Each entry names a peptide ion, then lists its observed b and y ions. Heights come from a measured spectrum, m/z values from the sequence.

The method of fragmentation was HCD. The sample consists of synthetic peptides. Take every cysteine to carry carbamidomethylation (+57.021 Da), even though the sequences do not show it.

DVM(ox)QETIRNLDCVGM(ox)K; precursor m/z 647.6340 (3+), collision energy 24
147.11  5.0 (y1)
215.10  19.0 (b2)
351.17  4.0 (y3)
362.14  21.0 (b3)
450.24  2.0 (y4)
490.20  3.0 (b4)
495.24  3.0 (b8^2)
552.26  7.0 (b9^2)
554.77  15.0 (y9^2)
608.80  6.0 (b10^2)
610.27  9.0 (y5)
611.31  12.0 (y10^2)
619.24  3.0 (b5)
661.83  30.0 (y11^2)
666.32  2.0 (b11^2)
725.30  14.0 (y6)
726.35  33.0 (y12^2)
746.33  1.0 (b12^2)
790.38  70.0 (y13^2)
795.87  1.0 (b13^2)
838.38  3.0 (y7)
863.90  100.0 (y14^2)
897.89  1.0 (b15^2)
952.42  3.0 (y8)
1103.52  2.0 (b9)

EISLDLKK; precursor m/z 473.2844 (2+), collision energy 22
147.11  10.0 (y1)
243.13  25.0 (b2)
275.21  5.0 (y2)
308.71  1.0 (y5^2)
330.17  2.0 (b3)
352.22  19.0 (y6^2)
388.29  15.0 (y3)
408.76  9.0 (y7^2)
503.32  20.0 (y4)
558.28  3.0 (b5)
616.40  11.0 (y5)
671.36  2.0 (b6)
703.43  100.0 (y6)
799.46  4.0 (b7)
816.52  2.0 (y7)

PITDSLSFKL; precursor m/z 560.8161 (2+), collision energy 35
132.10  4.0 (y1)
211.14  52.0 (b2)
260.20  52.0 (y2)
312.19  18.0 (b3)
407.27  19.0 (y3)
427.22  24.0 (b4)
494.30  26.0 (y4)
514.25  17.0 (b5)
607.38  8.0 (y5)
627.33  5.0 (b6)
694.41  20.0 (y6)
714.37  8.0 (b7)
809.44  17.0 (y7)
861.44  2.0 (b8)
910.49  100.0 (y8)
1023.57  26.0 (y9)

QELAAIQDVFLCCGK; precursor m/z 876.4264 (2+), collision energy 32
147.11  15.0 (y1)
204.13  18.0 (y2)
258.11  78.0 (b2)
364.16  55.0 (y3)
371.19  63.0 (b3)
442.23  28.0 (b4)
513.27  26.0 (b5)
524.20  100.0 (y4)
626.35  7.0 (b6)
637.28  67.0 (y5)
784.35  85.0 (y6)
883.42  42.0 (y7)
998.44  64.0 (y8)
1126.50  87.0 (y9)
1239.59  69.0 (y10)
1310.62  60.0 (y11)
1381.66  43.0 (y12)
1494.74  23.0 (y13)

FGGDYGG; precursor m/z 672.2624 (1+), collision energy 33
133.06  2.0 (y2)
205.10  40.0 (b2)
262.12  27.0 (b3)
296.12  31.0 (y3)
377.15  100.0 (b4)
525.19  3.0 (y6)
540.21  11.0 (b5)
597.23  5.0 (b6)

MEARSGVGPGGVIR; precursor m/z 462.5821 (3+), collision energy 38
175.12  29.0 (y1)
261.09  7.0 (b2)
288.20  7.0 (y2)
299.69  30.0 (y6^2)
316.64  1.0 (b6^2)
328.20  2.0 (y7^2)
332.13  2.0 (b3)
387.27  4.0 (y3)
444.29  19.0 (y4)
488.23  4.0 (b4)
501.31  100.0 (y5)
527.81  3.0 (y11^2)
563.33  40.0 (y12^2)
575.26  2.0 (b5)
598.37  23.0 (y6)
627.85  35.0 (y13^2)
632.28  20.0 (b6)
655.39  25.0 (y7)
731.35  7.0 (b7)
754.46  2.0 (y8)
788.37  16.0 (b8)
811.48  4.0 (y9)
898.51  6.0 (y10)

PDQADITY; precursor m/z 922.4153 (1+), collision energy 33
213.09  14.0 (b2)
283.13  3.0 (y2)
341.15  51.0 (b3)
412.18  25.0 (b4)
527.21  100.0 (b5)
640.29  11.0 (b6)
741.34  4.0 (b7)

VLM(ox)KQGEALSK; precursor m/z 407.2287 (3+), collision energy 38
147.11  43.0 (y1)
213.16  12.0 (b2)
234.14  100.0 (y2)
347.23  18.0 (y3)
418.27  28.0 (y4)
430.75  6.0 (y8^2)
604.33  42.0 (y6)
732.39  25.0 (y7)
860.48  35.0 (y8)

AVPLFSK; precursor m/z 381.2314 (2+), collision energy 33
147.11  30.0 (y1)
171.11  24.0 (b2)
234.14  63.0 (y2)
268.17  2.0 (b3)
296.18  53.0 (y5^2)
381.21  100.0 (y3)
494.30  54.0 (y4)
591.35  67.0 (y5)

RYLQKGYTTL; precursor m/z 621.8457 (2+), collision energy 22
233.15  28.6 (y2)
334.20  20.8 (y3)
433.26  14.3 (b3)
455.25  13.0 (b7^2)
505.77  66.2 (b8^2)
554.28  11.7 (y5)
556.30  100.0 (b9^2)
561.31  37.7 (b4)
682.38  20.8 (y6)
689.41  48.0 (b5)
746.43  13.0 (b6)
810.44  7.8 (y7)
909.49  40.3 (b7)
1010.54  20.8 (b8)
1086.58  7.8 (y9)